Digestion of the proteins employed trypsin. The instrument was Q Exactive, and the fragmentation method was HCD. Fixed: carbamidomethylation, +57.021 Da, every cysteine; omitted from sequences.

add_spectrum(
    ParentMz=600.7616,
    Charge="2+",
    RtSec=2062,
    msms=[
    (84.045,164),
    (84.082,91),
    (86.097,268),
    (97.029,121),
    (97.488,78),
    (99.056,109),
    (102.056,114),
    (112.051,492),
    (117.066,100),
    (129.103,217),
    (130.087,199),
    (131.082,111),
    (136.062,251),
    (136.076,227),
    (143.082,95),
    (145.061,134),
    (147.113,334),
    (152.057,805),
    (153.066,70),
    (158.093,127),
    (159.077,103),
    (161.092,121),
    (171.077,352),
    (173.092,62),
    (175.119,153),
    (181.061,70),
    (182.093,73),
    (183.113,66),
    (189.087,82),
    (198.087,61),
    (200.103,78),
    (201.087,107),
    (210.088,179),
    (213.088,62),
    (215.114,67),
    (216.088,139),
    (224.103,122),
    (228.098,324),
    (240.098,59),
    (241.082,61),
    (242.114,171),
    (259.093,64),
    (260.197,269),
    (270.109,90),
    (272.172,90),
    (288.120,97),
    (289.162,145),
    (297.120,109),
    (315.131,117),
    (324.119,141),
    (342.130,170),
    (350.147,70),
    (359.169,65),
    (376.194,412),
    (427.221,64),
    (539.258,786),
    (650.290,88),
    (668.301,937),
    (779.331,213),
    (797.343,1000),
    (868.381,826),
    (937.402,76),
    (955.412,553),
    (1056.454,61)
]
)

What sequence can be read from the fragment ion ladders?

Precursor at m/z 600.7616 and 2+, hence neutral mass 1199.509 Da.

y fragments, read from the C-terminus, starting with one water and one proton (19.018):
y1 175.119: +156.101 = R
y ion 289.162: +114.043 = a mass that would fit N, or G + G
y ion 376.194: +87.032 = S
y ion 539.258: +163.064 = Y
y ion 668.301: +129.043 = E
y ion 797.343: +129.042 = E
y ion 868.381: +71.038 = A
y ion 955.412: +87.031 = S
y ion 1056.454: +101.042 = T
What is left from the last y ion to MH+: 144.06 = possibly G + S (order not shown)

The steps fix (144.06 Da)TSAEEYS(114.043 Da)R, where a mass stands for residues that they leave open.

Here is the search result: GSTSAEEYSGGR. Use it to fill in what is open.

144.06 Da is GS, whose residues add up to 144.053.
114.043 Da is GG, whose residues add up to 114.043.
Calculated mass 1199.505 Da; observed 1199.509 Da.

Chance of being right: 0.99
Fragment ions: y7 at 797.343, y6 at 668.301, y8 at 868.381, y5 at 539.258, y9 at 955.412, y4 at 376.194, internal-ST-H2O at 171.077, b3-H2O at 228.098, Y immonium at 136.076, y7-H2O at 779.331, E-H2O immonium at 84.045, y1 at 175.119, y3 at 289.162, b2 at 145.061, y1-NH3 at 158.093, internal-ST-CO at 161.092, b4-H2O at 315.131, E immonium at 102.056, internal-SA-CO at 131.082, internal-AE at 201.087, internal-SA at 159.077, a2 at 117.066, internal-SAE at 288.120, internal-SAE-H2O at 270.109, y6-H2O at 650.290, internal-ST at 189.087, y9-H2O at 937.402, y2-NH3 at 215.114, y4-NH3 at 359.169, internal-EE at 259.093, internal-AE-CO at 173.092, internal-EE-H2O at 241.082, y10 at 1056.454